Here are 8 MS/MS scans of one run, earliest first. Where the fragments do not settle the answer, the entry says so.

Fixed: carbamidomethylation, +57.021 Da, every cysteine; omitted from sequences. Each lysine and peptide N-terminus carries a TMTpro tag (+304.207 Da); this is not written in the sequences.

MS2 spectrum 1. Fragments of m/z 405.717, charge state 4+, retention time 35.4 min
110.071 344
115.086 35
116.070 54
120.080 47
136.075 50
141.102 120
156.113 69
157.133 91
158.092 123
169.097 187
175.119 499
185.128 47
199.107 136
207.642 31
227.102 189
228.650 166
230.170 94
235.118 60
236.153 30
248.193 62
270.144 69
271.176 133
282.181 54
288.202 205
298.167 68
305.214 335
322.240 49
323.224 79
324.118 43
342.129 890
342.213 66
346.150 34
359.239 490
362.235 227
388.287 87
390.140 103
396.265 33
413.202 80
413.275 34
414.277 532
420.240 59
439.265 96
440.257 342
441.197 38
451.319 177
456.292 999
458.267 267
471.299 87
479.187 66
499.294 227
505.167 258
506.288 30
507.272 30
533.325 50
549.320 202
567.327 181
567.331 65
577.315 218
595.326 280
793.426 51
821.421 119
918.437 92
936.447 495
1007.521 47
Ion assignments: 175.119 [y1]; 288.202 [y2]; 359.239 [y3]; 456.292 [y4]; 228.650 [y4++]; 458.267 [b1]; 595.326 [b2]; 298.167 [b2++]; 821.421 [b4]; 936.447 [b5]; 158.092 [y1-NH3]; 271.176 [y2-NH3]; 342.213 [y3-NH3]; 439.265 [y4-NH3]; 567.327 [y5-H2O]; 1007.521 [y9-H2O]; 577.315 [b2-H2O]; 918.437 [b5-H2O]; 567.331 [a2]; 793.426 [a4]; 141.102 [internal PA-CO]; 157.133 [internal AL-CO]; 169.097 [internal PA]; 185.128 [internal AL]; 199.107 [internal PE-CO]; 227.102 [internal PE]; 235.118 [internal HP]; 282.181 [internal PAL]; 324.118 [internal PED-H2O]; 342.129 [internal PED]; 441.197 [internal PEDV]; 479.187 [internal HPED]; 110.071 [H immonium]; 305.214 [whole tag]
Candidates, best first:
1) H[+15.9949]HPEDVEPALR (0.75)

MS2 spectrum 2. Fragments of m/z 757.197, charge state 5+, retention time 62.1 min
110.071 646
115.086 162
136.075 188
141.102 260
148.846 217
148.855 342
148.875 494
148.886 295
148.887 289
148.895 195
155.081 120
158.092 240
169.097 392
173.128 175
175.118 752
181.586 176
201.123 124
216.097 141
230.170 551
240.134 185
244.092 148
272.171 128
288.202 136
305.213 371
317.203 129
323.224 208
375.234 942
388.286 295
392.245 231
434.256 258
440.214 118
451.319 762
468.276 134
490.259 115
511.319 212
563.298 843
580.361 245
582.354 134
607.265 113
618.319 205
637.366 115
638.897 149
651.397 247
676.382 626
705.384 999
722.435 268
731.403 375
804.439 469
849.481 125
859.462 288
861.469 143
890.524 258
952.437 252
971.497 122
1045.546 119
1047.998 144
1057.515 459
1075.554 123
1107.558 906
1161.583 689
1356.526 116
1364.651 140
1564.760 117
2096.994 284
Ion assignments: 451.319 [y1]; 580.361 [y2]; 651.397 [y3]; 722.435 [y4]; 890.524 [y6]; 434.256 [b1]; 563.298 [b2]; 676.382 [b3]; 804.439 [b4]; 216.097 [internal GSA]; 240.134 [internal APA]; 244.092 [internal AN[+0.9840]G]; 440.214 [internal PAAAE]; 305.213 [whole tag]
Candidates, best first:
1) EELQAN[+0.9840]GSAPAADKEEPASGSAATPAAAEK (0.90)
Modifications: deamidation on N6 | Cleavages seen: 9 of 29 | Protein: Myristoylated alanine-rich C-kinase substrate (Marcks, P26645) | Position in protein: 56-85

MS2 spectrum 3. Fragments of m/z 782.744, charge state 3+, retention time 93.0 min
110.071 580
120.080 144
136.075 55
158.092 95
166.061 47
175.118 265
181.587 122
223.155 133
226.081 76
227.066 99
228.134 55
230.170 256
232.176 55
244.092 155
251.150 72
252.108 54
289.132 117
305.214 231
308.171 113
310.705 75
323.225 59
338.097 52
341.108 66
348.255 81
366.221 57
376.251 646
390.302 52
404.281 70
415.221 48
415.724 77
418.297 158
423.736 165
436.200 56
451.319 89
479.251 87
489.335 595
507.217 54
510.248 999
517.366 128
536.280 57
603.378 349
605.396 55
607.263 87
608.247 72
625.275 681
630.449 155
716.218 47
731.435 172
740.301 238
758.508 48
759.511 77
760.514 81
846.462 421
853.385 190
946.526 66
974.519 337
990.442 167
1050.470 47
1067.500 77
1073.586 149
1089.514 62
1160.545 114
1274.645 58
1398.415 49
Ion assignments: 175.118 [y1]; 510.248 [y4]; 625.275 [y5]; 740.301 [y6]; 853.385 [y7]; 990.442 [y8]; 1089.514 [y9]; 1160.545 [y10]; 376.251 [b1]; 489.335 [b2]; 603.378 [b3]; 731.435 [b4]; 846.462 [b5]; 974.519 [b6]; 1073.586 [b7]; 158.092 [y1-NH3]; 289.132 [y2-NH3]; 436.200 [y3-NH3]; 608.247 [y5-NH3]; 348.255 [a1]; 946.526 [a6]; 223.155 [internal HI-CO]; 228.134 [internal LN]; 244.092 [internal QD]; 251.150 [internal HI]; 308.171 [internal AVH]; 110.071 [H immonium]; 120.080 [F immonium]; 305.214 [whole tag]
Candidates, best first:
1) ALNQDQVIAVHIDN[+0.9840]GFMR (0.99)
Modifications: deamidation on N14 | Cleavages seen: 15 of 17 | Protein: GMP synthase [glutamine-hydrolyzing] (Gmps, Q3THK7) | Position in protein: 259-276

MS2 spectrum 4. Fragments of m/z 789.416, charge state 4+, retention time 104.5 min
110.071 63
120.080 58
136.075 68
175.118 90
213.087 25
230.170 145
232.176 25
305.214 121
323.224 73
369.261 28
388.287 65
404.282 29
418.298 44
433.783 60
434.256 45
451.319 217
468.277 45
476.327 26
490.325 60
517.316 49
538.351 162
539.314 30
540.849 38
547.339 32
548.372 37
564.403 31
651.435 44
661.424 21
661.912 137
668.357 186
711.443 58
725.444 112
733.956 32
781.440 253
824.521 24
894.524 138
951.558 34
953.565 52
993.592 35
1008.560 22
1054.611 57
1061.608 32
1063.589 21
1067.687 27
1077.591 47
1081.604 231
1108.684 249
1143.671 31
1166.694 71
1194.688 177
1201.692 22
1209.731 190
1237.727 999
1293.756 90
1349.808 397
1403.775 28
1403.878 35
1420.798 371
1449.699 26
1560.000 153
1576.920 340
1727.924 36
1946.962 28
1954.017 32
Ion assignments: 451.319 [y1]; 538.351 [y2]; 651.435 [y3]; 1449.699 [y9]; 1946.962 [y14]; 468.277 [b1]; 539.314 [b2]; 668.357 [b3]; 781.440 [b4]; 894.524 [b5]; 993.592 [b6]; 1954.017 [b15]; 136.075 [Y immonium]; 305.214 [whole tag]
Candidates, best first:
1) YAELLVSQGVVNQPEYEEEISK + a sodium ion in place of a proton (+21.982 Da) (site open) (0.90)
Protein: 2-oxoglutarate dehydrogenase complex component E1 (Ogdh, Q60597) | Position in protein: 540-561

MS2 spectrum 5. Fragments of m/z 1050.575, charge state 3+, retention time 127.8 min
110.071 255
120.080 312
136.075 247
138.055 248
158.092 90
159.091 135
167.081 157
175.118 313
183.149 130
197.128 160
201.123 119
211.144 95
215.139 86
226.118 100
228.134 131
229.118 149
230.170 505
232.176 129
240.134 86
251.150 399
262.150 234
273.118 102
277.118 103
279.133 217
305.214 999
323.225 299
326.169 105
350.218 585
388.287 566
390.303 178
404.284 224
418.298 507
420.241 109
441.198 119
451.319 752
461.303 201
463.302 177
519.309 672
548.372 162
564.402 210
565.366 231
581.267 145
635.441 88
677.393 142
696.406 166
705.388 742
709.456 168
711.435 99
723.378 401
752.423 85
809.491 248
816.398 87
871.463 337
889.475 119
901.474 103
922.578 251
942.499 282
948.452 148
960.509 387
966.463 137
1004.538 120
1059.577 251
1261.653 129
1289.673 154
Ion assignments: 175.118 [y1]; 418.298 [b1]; 889.475 [b6]; 1059.577 [b18++]; 158.092 [y1-NH3]; 871.463 [b6-H2O]; 390.303 [a1]; 136.075 [Y immonium]; 305.214 [whole tag]
Candidates, best first:
1) LGSPDDGNSALLSLPGYRPTTRSSARR via the M+1 peak (0.55)
2) M[+15.9949]MNIKAFTLVSAVERELLMGDR via the M+1 peak (0.15)
Different peptides fit this precursor.

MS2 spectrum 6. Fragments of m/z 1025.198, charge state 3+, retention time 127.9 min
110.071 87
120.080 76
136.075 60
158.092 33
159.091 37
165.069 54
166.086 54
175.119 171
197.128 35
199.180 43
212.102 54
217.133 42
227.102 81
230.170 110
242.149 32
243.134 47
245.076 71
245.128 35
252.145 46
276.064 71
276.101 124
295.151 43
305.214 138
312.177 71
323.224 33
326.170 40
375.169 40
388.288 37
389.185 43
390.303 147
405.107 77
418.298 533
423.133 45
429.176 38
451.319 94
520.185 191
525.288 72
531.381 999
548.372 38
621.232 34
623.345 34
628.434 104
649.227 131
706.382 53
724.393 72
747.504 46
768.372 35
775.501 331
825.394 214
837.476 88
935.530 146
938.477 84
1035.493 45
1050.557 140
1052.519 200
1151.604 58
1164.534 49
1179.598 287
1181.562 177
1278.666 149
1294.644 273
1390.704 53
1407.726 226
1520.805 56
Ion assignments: 175.119 [y1]; 312.177 [y2]; 525.288 [y4]; 768.372 [y6]; 825.394 [y7]; 938.477 [y8]; 1052.519 [y9]; 1181.562 [y10]; 1294.644 [y11]; 1407.726 [y12]; 1520.805 [y13]; 418.298 [b1]; 531.381 [b2]; 628.434 [b3]; 775.501 [b4]; 935.530 [b5]; 1050.557 [b6]; 1179.598 [b7]; 1278.666 [b8]; 158.092 [y1-NH3]; 295.151 [y2-NH3]; 1035.493 [y9-NH3]; 1164.534 [y10-NH3]; 1390.704 [y12-NH3]; 390.303 [a1]; 747.504 [a4]; 1151.604 [a7]; 217.133 [internal PF-CO]; 242.149 [internal QL]; 243.134 [internal LE]; 245.076 [internal DE]; 245.128 [internal PF]; 276.064 [internal CD]; 276.101 [internal M[+15.9949]Q]; 375.169 [internal VM[+15.9949]Q]; 389.185 [internal M[+15.9949]QL]; 405.107 [internal CDE]; 423.133 [internal FCD]; 520.185 [internal PFCD]; 649.227 [internal PFCDE]; 110.071 [H immonium]; 120.080 [F immonium]; 305.214 [whole tag]
Candidates, best first:
1) ILPFCDEVM[+15.9949]QLLLENLGNENVHR (0.99)
Modifications: oxidation on M9 | Cleavages seen: 19 of 22 | Protein: Importin subunit beta-1 (Kpnb1, P70168) | Position in protein: 685-707

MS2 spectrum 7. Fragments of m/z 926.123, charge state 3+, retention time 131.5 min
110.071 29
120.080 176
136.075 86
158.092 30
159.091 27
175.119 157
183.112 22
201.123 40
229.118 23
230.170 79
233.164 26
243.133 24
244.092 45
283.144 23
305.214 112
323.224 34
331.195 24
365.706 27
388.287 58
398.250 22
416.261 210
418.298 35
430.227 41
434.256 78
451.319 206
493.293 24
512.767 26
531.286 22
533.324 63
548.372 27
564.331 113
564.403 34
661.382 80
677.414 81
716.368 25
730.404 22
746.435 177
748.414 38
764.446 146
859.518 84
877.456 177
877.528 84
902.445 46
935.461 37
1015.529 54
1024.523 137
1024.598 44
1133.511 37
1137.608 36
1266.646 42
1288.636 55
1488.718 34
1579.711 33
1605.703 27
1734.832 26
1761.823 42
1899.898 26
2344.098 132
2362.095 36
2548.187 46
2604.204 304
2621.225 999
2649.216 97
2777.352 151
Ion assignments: 175.119 [y1]; 416.261 [y3]; 531.286 [y4]; 716.368 [y6]; 902.445 [y7]; 1015.529 [y8]; 1488.718 [y12]; 1899.898 [y15]; 434.256 [b1]; 533.324 [b2]; 661.382 [b3]; 748.414 [b4]; 877.456 [b5]; 1024.523 [b6]; 1137.608 [b7]; 1288.636 [b8]; 1761.823 [b12]; 158.092 [y1-NH3]; 398.250 [y3-H2O]; 1734.832 [y14-H2O]; 730.404 [b4-H2O]; 120.080 [F immonium]; 159.091 [W immonium]; 305.214 [whole tag]
Candidates, best first:
1) EVQSEFIEVMNEIWANDQIR, carrying a sodium ion in place of a proton (+21.982 Da) at an undetermined site (0.90)
Protein: Trifunctional enzyme subunit alpha, mitochondrial (Hadha, Q8BMS1) | Position in protein: 67-86

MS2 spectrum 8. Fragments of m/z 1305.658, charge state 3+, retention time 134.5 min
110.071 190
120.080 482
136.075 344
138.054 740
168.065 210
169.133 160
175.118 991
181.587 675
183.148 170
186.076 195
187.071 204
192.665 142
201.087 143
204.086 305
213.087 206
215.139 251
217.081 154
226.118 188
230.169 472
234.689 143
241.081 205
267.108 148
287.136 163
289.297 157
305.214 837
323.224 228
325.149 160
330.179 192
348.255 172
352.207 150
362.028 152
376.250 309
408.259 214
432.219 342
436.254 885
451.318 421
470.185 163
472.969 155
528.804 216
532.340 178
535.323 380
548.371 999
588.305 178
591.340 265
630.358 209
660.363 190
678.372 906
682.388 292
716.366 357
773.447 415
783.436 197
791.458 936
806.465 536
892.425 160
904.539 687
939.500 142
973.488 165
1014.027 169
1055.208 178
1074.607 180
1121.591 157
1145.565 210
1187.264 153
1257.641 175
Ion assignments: 175.118 [y1]; 432.219 [y3]; 630.358 [y5]; 1257.641 [y11]; 376.250 [b1]; 591.340 [b4]; 678.372 [b5]; 791.458 [b6]; 904.539 [b7]; 287.136 [y2-NH3]; 660.363 [b5-H2O]; 773.447 [b6-H2O]; 1074.607 [b9-H2O]; 348.255 [a1]; 120.080 [F immonium]; 305.214 [whole tag]
Candidates, best first:
1) ASGASILSTLAN[+0.9840]LEGEETFEVTMLGQAEEVVQER via the M+1 peak (0.80)

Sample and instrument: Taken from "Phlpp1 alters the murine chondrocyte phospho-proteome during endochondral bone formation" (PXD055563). Organism(s): Mus musculus. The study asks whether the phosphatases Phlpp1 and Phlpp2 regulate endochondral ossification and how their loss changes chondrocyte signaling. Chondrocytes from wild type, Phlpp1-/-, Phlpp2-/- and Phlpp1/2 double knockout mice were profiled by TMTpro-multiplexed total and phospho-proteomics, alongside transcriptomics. Experimental condition: material: chondrocytes; extract: total protein (unenriched); fraction: 12. Protease: trypsin. The instrument in this experiment was Orbitrap Fusion Lumos.